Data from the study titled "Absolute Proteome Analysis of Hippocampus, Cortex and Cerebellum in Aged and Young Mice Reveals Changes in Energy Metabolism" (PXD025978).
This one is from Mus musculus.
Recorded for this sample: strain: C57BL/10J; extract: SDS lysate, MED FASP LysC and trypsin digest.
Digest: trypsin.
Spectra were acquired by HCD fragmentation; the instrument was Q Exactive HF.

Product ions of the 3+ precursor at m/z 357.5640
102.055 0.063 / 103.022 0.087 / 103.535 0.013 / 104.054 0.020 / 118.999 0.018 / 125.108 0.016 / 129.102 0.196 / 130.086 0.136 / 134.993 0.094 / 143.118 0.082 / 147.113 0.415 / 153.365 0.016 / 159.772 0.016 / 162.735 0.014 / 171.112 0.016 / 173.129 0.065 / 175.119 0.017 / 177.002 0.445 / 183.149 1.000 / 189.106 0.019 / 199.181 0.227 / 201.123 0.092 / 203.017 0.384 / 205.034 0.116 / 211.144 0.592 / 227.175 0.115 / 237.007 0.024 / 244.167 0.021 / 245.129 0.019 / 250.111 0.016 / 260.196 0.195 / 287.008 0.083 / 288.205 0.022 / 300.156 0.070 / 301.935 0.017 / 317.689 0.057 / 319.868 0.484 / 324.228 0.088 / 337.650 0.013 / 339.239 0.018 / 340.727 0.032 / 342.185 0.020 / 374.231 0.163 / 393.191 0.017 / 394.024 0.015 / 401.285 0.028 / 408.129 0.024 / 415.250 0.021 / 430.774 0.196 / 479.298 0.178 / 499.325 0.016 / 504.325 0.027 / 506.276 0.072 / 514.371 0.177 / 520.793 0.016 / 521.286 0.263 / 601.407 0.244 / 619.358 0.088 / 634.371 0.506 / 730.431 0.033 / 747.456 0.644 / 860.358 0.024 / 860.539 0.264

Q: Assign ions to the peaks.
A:
* 147.113 = y1
* 521.286 = y4
* 634.371 = y5
* 317.689 = y5++
* 747.456 = y6
* 374.231 = y6++
* 860.539 = y7
* 430.774 = y7++
* 479.298 = y8++
* 319.868 = y8+++
* 211.144 = b2
* 324.228 = b3
* 129.102 = y1-H2O
* 130.086 = y1-NH3
* 730.431 = y6-NH3
* 183.149 = a2
* 173.129 = int. LS-CO
* 199.181 = int. LL-CO
* 201.123 = int. LS
* 227.175 = int. LL
* 104.054 = imm M

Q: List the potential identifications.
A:
1. LPLLLSRMK (99%)